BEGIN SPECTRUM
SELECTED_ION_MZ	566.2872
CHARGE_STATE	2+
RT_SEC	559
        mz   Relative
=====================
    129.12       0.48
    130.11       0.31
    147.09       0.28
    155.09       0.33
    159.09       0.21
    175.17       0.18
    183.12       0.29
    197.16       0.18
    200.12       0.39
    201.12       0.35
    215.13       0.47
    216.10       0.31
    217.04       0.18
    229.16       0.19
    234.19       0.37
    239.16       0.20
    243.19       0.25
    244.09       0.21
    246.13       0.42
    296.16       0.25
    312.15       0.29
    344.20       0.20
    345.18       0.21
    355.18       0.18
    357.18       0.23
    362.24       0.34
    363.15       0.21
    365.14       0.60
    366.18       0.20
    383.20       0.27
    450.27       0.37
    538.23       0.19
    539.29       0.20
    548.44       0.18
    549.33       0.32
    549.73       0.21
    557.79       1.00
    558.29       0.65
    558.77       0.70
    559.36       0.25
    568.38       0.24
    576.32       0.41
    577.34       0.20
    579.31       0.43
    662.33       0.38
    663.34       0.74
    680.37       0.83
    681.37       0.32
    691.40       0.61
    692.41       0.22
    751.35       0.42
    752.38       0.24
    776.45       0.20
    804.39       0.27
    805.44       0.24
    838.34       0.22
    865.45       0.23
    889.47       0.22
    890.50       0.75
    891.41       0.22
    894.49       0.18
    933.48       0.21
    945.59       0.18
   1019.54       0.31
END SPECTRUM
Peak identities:
  175.17 y1+
  246.13 y2+
  662.33 y6+
  889.47 y8+
  243.19 b2+
  357.18 b3+
  229.16 y2-NH3+
  568.38 b5-NH3+
  215.13 a2+
Best hit: IENIDEATAR
Confidence in the match: fairly confident, 90%
PTMs: none
Formula: C46H78N14O19
Error: +2.7 ppm
Intensity explained: 12%
Backbone bonds with an ion: 5 of 9
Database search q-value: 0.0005
Source protein: Chromosome segregation and condensation protein ScpB (Nmar_0521, A9A204)
Position in protein: 4-13
Observed mass: 1130.560 Da
Residues whose order the peaks leave open: I1-E2, D5-T8

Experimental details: Sample species: Nitrosopumilus maritimus SCM1. The sample: strain: SCM1; material: whole cells; medium: trace metal clean medium with 1 mM ammonia. The proteins were cleaved with trypsin. For these measurements the instrument was Orbitrap Fusion. Fragments were measured at unit resolution, so match them within 0.5 m/z.